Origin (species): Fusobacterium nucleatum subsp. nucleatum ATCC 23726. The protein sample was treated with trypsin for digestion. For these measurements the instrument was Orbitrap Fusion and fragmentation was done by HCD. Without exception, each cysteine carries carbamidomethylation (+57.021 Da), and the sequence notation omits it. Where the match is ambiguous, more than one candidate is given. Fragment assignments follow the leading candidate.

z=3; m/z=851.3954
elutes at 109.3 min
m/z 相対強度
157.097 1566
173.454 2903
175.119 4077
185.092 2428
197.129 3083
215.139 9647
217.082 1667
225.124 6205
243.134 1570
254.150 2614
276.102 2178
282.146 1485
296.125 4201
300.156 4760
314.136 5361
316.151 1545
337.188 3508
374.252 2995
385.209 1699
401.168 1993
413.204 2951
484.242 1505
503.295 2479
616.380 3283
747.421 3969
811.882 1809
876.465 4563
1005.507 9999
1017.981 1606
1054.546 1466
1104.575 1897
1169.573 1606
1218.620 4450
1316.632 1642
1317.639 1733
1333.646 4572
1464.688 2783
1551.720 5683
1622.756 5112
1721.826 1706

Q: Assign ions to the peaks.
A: internal SP-CO (157.097), y1 (175.119), internal SP (185.092), a2 (215.139), internal SE (217.082), b2-H2O (225.124), b2 (243.134), internal GMS (276.102), b3-H2O (282.146), internal PSE-H2O (296.125), b3 (300.156), internal PSE (314.136), internal SEV (316.151), y3 (374.252), internal SPSE (401.168), internal PSEV (413.204), internal PSEVA (484.242), y4 (503.295), y5 (616.380), y6 (747.421), y14²⁺ (811.882), y7 (876.465), y8 (1005.507), y18²⁺ (1017.981), y9 (1104.575), y10 (1218.620), y11 (1333.646), y12 (1464.688), y13 (1551.720), y14 (1622.756), y15 (1721.826)

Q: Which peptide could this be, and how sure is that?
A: ELGMSPSEVASMDNVEEMLEAKR
ID confidence: very high, 99%
Could also be: none

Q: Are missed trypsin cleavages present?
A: No cut occurred after K22, so the count is 1.

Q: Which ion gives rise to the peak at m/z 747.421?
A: m/z 747.421 is labelled y6, which refers to the last 6 residues (MLEAKR), charge 1+.

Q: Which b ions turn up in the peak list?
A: b2 and b3.

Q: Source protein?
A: Uncharacterized protein (HMPREF0397_2094, D5RFV9), residues 68 to 90.